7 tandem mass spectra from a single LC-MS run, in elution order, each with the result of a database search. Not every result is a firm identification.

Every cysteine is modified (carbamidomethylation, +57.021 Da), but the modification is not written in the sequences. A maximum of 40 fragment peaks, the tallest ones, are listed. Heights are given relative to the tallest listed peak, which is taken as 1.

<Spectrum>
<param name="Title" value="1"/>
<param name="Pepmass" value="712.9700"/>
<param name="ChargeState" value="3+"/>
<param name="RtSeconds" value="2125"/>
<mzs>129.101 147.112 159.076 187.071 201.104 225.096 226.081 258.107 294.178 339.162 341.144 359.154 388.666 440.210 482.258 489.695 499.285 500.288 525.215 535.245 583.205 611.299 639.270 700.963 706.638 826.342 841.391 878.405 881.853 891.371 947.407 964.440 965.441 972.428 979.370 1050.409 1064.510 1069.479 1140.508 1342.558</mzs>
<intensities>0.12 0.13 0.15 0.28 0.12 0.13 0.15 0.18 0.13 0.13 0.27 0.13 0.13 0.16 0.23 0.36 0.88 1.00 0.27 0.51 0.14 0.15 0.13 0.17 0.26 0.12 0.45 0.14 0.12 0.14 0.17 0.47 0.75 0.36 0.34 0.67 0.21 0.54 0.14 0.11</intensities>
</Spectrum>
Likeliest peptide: QNLEGDHSDAPMETETSFK via the M+1 peak, probability 35%; Q(+0.98)NLEGDHSDAPMETETSFK, probability 35%; QN(+0.98)LEGDHSDAPMETETSFK, probability 20%
Neutral mass: 2135.888 Da (M+1 peak)
Annotation (top candidate):
147.11 y1 +K
294.18 y2 +F
482.26 y4 +TS
611.30 y5 +E
841.39 y7 +ET
972.43 y8 +M
1069.48 y9 +P
535.25 y9^2
1140.51 y10 +A
1342.56 y12 +SD
826.34 y15^2 +GDH
947.41 y17^2 +LE
129.10 y1-18
881.85 y16-18^2
225.10 b2-18
226.08 b2-17
339.16 b3-17
639.27 b6-18
388.67 b7-18^2
979.37 b9-17
489.70 b9-18^2
1050.41 b10-17
525.22 b10-18^2
706.64 prec-18^3
159.08 internal EG-28
187.07 internal EG

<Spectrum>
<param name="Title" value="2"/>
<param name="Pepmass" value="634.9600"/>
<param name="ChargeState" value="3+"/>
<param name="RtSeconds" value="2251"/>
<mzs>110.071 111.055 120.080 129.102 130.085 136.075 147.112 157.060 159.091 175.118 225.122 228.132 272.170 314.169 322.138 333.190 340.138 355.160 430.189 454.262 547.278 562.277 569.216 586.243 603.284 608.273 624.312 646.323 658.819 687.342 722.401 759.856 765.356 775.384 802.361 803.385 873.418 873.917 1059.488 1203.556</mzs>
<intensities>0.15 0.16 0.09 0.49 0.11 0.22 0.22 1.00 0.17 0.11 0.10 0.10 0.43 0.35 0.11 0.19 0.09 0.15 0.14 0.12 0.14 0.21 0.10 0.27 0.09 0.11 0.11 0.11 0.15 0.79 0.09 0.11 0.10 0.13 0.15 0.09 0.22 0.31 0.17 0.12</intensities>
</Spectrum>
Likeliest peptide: (+42.01)-DLNSDIGTDKDPEQWK, probability 99%
Bonds covered: 8 of 15 | Neutral mass: 1901.858 Da
Annotation:
147.11 y1 +K
333.19 y2 +W
687.34 y5 +PEQ
802.36 y6 +D
1203.56 y10
658.82 y11^2 +I
759.86 y13^2 +SD
873.42 y15^2 +LN
129.10 y1-18
130.09 y1-17
569.22 b5-18
355.16 internal PEQ
430.19 internal LNSD
159.09 imm W
873.92 y15^2+i

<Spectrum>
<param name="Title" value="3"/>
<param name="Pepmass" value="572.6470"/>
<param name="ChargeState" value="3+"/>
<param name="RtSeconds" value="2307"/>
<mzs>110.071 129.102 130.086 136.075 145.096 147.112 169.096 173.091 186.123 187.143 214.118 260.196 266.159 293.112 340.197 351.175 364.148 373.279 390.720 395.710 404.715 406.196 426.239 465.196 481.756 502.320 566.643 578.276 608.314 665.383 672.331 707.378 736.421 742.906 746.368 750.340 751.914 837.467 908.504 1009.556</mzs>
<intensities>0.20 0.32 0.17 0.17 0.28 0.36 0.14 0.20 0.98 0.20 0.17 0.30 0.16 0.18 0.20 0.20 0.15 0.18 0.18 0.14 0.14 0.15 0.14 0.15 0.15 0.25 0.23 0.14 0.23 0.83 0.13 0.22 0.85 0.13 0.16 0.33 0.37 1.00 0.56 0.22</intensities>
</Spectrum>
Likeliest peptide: NVHKEVTATAYEIIK, probability 99%
Bonds covered: 12 of 14 | Neutral mass: 1714.919 Da
Annotation:
147.11 y1 +K
260.20 y2 +I
373.28 y3 +I
187.14 y3^2
502.32 y4 +E
665.38 y5 +Y
736.42 y6 +A
837.47 y7 +T
908.50 y8 +A
1009.56 y9 +T
751.91 y13^2
214.12 b2 +NV
351.18 b3 +H
608.31 b5 +KE
707.38 b6 +V
404.72 b7^2 +T
672.33 b12^2
129.10 y1-18
130.09 y1-17
742.91 y13-18^2
395.71 b7-18^2
481.76 b9-18^2
186.12 a2
566.64 prec-18^3
145.10 internal TA-28
173.09 internal TA
266.16 internal HK
293.11 internal YE
364.15 internal AYE
406.20 internal YEI
465.20 internal TAYE
110.07 imm H
136.08 imm Y

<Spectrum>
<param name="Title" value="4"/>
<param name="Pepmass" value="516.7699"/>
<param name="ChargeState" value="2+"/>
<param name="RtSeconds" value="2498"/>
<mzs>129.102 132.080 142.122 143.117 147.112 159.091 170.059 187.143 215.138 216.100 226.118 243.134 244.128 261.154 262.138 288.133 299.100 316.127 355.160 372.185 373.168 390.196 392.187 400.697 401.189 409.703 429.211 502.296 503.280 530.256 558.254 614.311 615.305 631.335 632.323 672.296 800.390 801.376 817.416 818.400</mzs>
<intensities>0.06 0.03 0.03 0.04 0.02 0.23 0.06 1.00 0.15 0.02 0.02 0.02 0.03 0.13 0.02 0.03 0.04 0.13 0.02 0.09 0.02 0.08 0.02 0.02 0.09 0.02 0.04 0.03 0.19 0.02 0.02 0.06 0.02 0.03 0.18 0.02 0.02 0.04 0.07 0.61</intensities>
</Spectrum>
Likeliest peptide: TLWEIQ(+0.98)NK, probability 65%; TLWEIQN(+0.98)K, probability 30%
Neutral mass: 1031.525 Da
Annotation (top candidate):
147.11 y1 +K
261.15 y2 +N
390.20 y3 +Q(+0.98)
503.28 y4 +I
632.32 y5 +E
818.40 y6 +W
409.70 y6^2
215.14 b2 +TL
530.26 b4 +WE
129.10 y1-18
244.13 y2-17
372.19 y3-18
373.17 y3-17
614.31 y5-18
800.39 y6-18
801.38 y6-17
400.70 y6-18^2
401.19 y6-17^2
187.14 a2
243.13 internal EI
288.13 internal WE-28
316.13 internal WE
429.21 internal LWE
558.25 internal WEIQ(+0.98)
159.09 imm W

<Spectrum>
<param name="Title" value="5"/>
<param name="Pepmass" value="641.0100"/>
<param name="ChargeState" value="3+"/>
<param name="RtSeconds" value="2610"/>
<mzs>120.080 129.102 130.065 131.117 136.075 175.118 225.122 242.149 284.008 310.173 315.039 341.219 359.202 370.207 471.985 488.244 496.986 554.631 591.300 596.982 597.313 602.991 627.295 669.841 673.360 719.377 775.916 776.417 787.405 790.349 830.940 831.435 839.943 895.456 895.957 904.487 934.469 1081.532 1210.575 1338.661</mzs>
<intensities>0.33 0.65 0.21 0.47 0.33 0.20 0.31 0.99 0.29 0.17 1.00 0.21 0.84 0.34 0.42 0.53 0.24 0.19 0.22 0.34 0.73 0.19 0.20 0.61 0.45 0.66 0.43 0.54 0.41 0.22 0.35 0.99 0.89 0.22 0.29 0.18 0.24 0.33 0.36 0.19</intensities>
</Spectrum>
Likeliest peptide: IQQLVKEFFNGKEPSR via the M+1 peak, probability 90%
Bonds covered: 12 of 15 | Neutral mass: 1920.008 Da (M+1 peak)
Annotation:
175.12 y1 +R
359.20 y3 +PS
488.24 y4 +E
673.36 y6 +GK
787.41 y7 +N
934.47 y8 +F
1081.53 y9 +F
1210.58 y10 +E
669.84 y11^2 +K
719.38 y12^2 +V
775.92 y13^2 +L
839.94 y14^2 +Q
242.15 b2 +IQ
370.21 b3 +Q
830.94 y14-18^2
831.44 y14-17^2
895.46 y15-17^2
225.12 b2-17
341.22 internal QLV
120.08 imm F
776.42 y13^2+i
895.96 y15-17^2+i

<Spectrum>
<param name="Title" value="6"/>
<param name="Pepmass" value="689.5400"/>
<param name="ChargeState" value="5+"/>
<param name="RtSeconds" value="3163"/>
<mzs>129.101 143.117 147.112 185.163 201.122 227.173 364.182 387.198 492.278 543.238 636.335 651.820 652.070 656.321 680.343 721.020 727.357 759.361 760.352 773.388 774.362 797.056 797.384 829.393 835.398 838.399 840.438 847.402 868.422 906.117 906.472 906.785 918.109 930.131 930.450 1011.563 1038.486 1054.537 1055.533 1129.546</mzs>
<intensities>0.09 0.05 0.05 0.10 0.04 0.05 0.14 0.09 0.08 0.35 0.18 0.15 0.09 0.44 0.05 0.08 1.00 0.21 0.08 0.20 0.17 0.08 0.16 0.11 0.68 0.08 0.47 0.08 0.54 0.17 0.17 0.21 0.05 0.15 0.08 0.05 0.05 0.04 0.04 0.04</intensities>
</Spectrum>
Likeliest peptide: (+42.01)-GLSDELALVDLDEDKLKGETMDLQHGSPFTK, probability 90%
Bonds covered: 13 of 30 | Neutral mass: 3442.664 Da
Annotation:
147.11 y1 +K
492.28 y4 +PFT
636.34 y6 +GS
773.39 y7 +H
387.20 y7^2
1129.55 y10 +DLQ
774.36 y14^2
838.40 y15^2 +K
721.02 y19^3
759.36 y20^3 +D
797.06 y21^3 +L
835.40 y22^3 +D
868.42 y23^3 +V
906.12 y24^3 +L
129.10 y1-18
829.39 y15-18^2
201.12 internal LS
797.38 y21^3+i

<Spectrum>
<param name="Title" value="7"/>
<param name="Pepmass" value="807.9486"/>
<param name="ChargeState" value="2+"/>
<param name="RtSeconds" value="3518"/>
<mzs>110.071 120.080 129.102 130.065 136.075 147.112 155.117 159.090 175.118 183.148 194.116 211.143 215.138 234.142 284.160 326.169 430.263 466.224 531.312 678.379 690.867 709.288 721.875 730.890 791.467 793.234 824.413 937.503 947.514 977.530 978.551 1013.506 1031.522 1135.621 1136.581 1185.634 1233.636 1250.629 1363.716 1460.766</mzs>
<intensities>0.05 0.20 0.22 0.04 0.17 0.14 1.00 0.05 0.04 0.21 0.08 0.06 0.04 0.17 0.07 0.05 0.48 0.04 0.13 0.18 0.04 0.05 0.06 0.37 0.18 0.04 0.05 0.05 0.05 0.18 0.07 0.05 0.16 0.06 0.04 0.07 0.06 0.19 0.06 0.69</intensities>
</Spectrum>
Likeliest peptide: (+42.01)-IPLNGTWLFTPVSK, probability 99%
Bonds covered: 8 of 13 | Neutral mass: 1613.883 Da
Annotation:
147.11 y1 +K
234.14 y2 +S
430.26 y4 +PV
531.31 y5 +T
678.38 y6 +F
791.47 y7 +L
977.53 y8 +W
1135.62 y10 +GT
824.41 b7
937.50 b8 +L
1185.63 b10 +FT
129.10 y1-18
721.88 y13-17^2
1363.72 b12-18
284.16 internal PVS
120.08 imm F
159.09 imm W

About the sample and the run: The sample was prepared from Homo sapiens. Digestion of the proteins employed trypsin. How were the ions fragmented? By HCD.